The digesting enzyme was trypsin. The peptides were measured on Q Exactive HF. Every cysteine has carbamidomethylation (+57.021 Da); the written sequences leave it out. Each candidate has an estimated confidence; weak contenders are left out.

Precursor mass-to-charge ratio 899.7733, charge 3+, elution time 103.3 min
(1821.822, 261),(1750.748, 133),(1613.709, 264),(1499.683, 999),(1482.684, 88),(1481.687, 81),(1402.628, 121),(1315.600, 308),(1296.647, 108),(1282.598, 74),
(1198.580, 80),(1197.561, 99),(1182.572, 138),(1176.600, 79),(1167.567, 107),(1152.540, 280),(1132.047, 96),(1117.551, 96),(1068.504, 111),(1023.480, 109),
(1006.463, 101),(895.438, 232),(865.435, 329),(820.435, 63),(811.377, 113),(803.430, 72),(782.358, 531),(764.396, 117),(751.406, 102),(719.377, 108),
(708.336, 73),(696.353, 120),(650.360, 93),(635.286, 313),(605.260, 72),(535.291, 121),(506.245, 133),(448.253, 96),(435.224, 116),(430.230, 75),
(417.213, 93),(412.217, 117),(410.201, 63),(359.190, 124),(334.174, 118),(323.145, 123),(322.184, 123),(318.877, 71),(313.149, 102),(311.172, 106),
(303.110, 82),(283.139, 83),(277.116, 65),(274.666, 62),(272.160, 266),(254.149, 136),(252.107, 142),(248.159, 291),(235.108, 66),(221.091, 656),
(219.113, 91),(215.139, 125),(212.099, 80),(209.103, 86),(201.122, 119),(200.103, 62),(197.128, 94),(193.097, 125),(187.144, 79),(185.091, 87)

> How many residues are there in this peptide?
Residues: 24.

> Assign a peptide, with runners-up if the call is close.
{"YGITGATVIAHNPSYEQLFEEETK": "99%"}

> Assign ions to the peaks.
int PS at 185.09, int IT-CO at 187.14, a2 at 193.10, int IT-H2O at 197.13, int TV at 201.12, int AH at 209.10, int NP at 212.10, int IT at 215.14, b2 at 221.09, y2 at 248.16, int HN at 252.11, int GIT-H2O at 254.15, int GIT at 272.16, int FE at 277.12, int IAH at 322.18, int AHN at 323.15, b3 at 334.17, y3-H2O at 359.19, b4-H2O at 417.21, b4 at 435.22, y4 at 506.25, int PSYEQ at 605.26, y5 at 635.29, y6 at 782.36, y7 at 895.44, y8-NH3 at 1006.46, y8 at 1023.48, y20^2 at 1132.05, y9 at 1152.54, y21^2 at 1182.57, y10 at 1315.60, y11 at 1402.63, y12-H2O at 1481.69, y12-NH3 at 1482.68, y12 at 1499.68, y13 at 1613.71, y15 at 1821.82

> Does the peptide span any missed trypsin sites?
No.

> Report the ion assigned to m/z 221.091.
m/z 221.091 is b2: the first 2 residues (YG), charge 1+.